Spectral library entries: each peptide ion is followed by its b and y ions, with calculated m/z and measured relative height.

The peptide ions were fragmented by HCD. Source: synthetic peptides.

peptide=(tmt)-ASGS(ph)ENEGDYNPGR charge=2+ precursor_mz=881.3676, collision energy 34
175.1190 (240) (y(1))
232.1404 (20) (y(2))
301.2073 (310) (b(1))
329.1932 (360) (y(3))
388.2393 (150) (b(2))
443.2361 (90) (y(4))
445.2608 (90) (b(3))
606.2994 (999) (y(5))
721.3264 (30) (y(6))
778.3478 (230) (y(7))
907.3904 (50) (y(8))
1021.4333 (110) (y(9))
1150.4760 (90) (y(10))
1156.4357 (60) (b(9))

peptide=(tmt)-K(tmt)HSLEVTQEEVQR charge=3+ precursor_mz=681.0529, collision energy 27
175.1190 (310) (y(1))
294.2177 (120) (b(1)^2)
303.1775 (60) (y(2))
362.7471 (310) (b(2)^2)
402.2459 (240) (y(3))
406.2632 (490) (b(3)^2)
445.2223 (30) (y(7)^2)
462.8052 (529) (b(4)^2)
527.3265 (999) (b(5)^2)
531.2885 (250) (y(4))
576.8607 (659) (b(6)^2)
587.4281 (140) (b(1))
627.3845 (270) (b(7)^2)
660.3311 (140) (y(5))
691.4138 (250) (b(8)^2)
724.4870 (60) (b(2))
727.8654 (120) (y(12)^2)
755.9351 (420) (b(9)^2)
788.3897 (160) (y(6))
820.4564 (739) (b(10)^2)
869.9906 (300) (b(11)^2)
889.4374 (460) (y(7))
934.0199 (330) (b(12)^2)
988.5058 (290) (y(8))
1117.5483 (260) (y(9))
1230.6324 (190) (y(10))
1317.6644 (130) (y(11))
1454.7234 (80) (y(12))

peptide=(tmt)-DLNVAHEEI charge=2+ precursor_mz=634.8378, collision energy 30
132.1019 (50) (y(1))
345.1971 (50) (b(1))
390.1871 (20) (y(3))
440.2479 (679) (b(6)^2)
458.2812 (20) (b(2))
504.7692 (999) (b(7)^2)
527.2460 (170) (y(4))
569.2905 (949) (b(8)^2)
572.3242 (120) (b(3))
598.2831 (40) (y(5))
671.3926 (210) (b(4))
742.4297 (609) (b(5))
879.4886 (60) (b(6))

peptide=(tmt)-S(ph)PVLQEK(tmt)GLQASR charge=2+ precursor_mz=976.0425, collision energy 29
175.1190 (80) (y(1))
262.1510 (40) (y(2))
333.1881 (50) (y(3))
397.1686 (539) (b(1))
461.2467 (50) (y(4))
494.8087 (30) (y(7)^2)
593.2897 (60) (b(3))
623.3593 (30) (y(9)^2)
631.3522 (100) (y(6))
679.9013 (30) (y(10)^2)
706.3738 (50) (b(4))
777.9619 (999) (y(12)^2)
963.4750 (30) (b(6))
988.6101 (180) (y(7))
1117.6527 (60) (y(8))
1245.7113 (100) (y(9))
1358.7953 (110) (y(10))
1554.9165 (410) (y(12))

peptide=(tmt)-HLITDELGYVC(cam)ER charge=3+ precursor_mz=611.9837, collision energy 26
175.1190 (80) (y(1))
240.6602 (30) (b(2)^2)
282.1339 (30) (y(4)^2)
297.2023 (50) (b(3)^2)
304.1616 (20) (y(2))
347.7261 (80) (b(4)^2)
363.6656 (40) (y(5)^2)
367.2291 (80) (b(1))
392.1763 (10) (y(6)^2)
405.2396 (370) (b(5)^2)
448.7184 (30) (y(7)^2)
464.1922 (180) (y(3))
469.7609 (649) (b(6)^2)
480.3132 (180) (b(2))
526.3029 (130) (b(7)^2)
554.8137 (230) (b(8)^2)
563.2606 (270) (y(4))
593.3973 (240) (b(3))
636.3453 (20) (b(9)^2)
694.4449 (60) (b(4))
726.3239 (220) (y(5))
783.3454 (999) (y(6))
809.4719 (100) (b(5))
896.4294 (170) (y(7))
938.5145 (310) (b(6))
1025.4720 (50) (y(8))
1051.5985 (30) (b(7))
1108.6200 (70) (b(8))
1140.4990 (60) (y(9))
1241.5466 (70) (y(10))

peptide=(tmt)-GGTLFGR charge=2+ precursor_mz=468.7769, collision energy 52
175.1190 (649) (y(1))
232.1404 (160) (y(2))
287.1917 (120) (b(1))
344.2131 (420) (b(2))
379.2088 (120) (y(3))
445.2608 (999) (b(3))
492.2929 (50) (y(4))
558.3448 (110) (b(4))
650.3621 (20) (y(6))
705.4133 (20) (b(5))